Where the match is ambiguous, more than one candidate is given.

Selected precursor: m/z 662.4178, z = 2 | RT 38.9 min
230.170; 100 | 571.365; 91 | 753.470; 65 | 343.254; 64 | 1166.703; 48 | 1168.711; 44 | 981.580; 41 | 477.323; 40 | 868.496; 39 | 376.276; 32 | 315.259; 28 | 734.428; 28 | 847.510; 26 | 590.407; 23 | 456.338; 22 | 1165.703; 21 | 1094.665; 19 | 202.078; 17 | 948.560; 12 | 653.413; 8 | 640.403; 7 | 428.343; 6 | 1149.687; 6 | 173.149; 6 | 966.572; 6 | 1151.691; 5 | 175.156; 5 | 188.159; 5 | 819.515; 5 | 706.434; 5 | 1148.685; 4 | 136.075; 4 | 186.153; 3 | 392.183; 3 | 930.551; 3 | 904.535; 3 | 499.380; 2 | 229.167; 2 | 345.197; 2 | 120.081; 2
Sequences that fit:
#1 [+229.1629]-LIDYLTK[+229.1629] (confidence 0.99)
Modified residues: a TMT 6/10/11-plex tag on the N-terminus and a TMT 6/10/11-plex tag on K7
Mass error: -0.4 ppm
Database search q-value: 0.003
Protein: Lipoprotein (EU348_04335, A0A411DJB2)
Position in protein: 110-116
Neutral mass: 1322.821 Da
Matched peaks:
230.170 intact tag
571.365 b3
753.470 y4
343.254 b1
981.580 y6
477.323 y2
868.496 y5
376.276 y1
315.259 a1
734.428 b4
847.510 b5
590.407 y3
456.338 b2
948.560 b6
653.413 precursor-H2O++
428.343 a2
819.515 a5
706.434 a4
136.075 immonium Y
392.183 internal IDY
930.551 b6-H2O

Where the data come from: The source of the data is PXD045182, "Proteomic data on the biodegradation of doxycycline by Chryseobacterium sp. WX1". The sample was taken from Chryseobacterium sp. P567. Sample details: strain: WX1; material: cells; time: 24 h; medium: doxycycline degradation medium. The protease used was trypsin. Instrument: Orbitrap Exploris 480; fragmentation: HCD.